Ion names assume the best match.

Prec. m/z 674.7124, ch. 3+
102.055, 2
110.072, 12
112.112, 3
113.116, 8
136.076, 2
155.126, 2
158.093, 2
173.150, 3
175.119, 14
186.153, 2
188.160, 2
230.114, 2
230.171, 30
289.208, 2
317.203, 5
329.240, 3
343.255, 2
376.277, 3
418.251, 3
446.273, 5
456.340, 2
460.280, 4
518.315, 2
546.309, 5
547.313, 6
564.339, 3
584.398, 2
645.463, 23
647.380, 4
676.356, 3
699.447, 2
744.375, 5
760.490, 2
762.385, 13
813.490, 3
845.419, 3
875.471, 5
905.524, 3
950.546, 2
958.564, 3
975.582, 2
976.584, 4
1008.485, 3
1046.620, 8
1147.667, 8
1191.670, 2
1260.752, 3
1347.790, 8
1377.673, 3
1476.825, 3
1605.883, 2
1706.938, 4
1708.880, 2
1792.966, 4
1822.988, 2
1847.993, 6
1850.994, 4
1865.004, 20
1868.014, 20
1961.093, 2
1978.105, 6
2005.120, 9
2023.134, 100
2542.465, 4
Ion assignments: {"y1 +R": 175.119, "y3 +LK(tmt)": 645.463, "y4 +D": 760.490, "y7 +GGT": 975.582, "y8 +A": 1046.620, "y9 +T": 1147.667, "y10 +L": 1260.752, "y11 +S": 1347.790, "y12 +E": 1476.825, "b1 +(tmt)-S": 317.203, "b2 +T": 418.251, "b3 +Q": 546.309, "b5 +ES": 762.385, "b6 +L": 875.471, "b12": 1377.673, "y1-NH3": 158.093, "y7-NH3": 958.564, "b5-H2O": 744.375, "a1": 289.208, "a3": 518.315, "int. TAG": 230.114, "E immonium": 102.055, "intact tag": 230.171}
First choice: (tmt)-STQESLTAGGTDLK(tmt)R (0.99)
Chemical formula: C79[13C]8H150N22[15N]2O30
Share of listed intensity explained: 36%
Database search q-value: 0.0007
Species: Homo sapiens
Measured neutral mass: 2021.115 Da

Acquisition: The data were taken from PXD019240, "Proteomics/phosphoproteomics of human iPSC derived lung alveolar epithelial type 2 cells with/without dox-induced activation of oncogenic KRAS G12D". Sample species: Homo sapiens. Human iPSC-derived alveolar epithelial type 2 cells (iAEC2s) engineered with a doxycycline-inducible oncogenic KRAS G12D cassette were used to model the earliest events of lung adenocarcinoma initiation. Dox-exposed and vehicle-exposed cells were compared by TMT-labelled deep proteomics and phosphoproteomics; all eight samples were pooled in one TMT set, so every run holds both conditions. Sample conditions: strain: iPSC line with NKX2-1 GFP and SFTPC tdTomato reporters; material: iPSC-derived alveolar epithelial type 2 cells; genotype: doxycycline-inducible KRAS G12D in AAVS1; extract: whole proteome; tmt mix: doxycycline vs vehicle. Digest: trypsin. Recorded on Q Exactive HF-X. Fragment peaks have been charge-reduced to 1+ wherever their charge could be determined.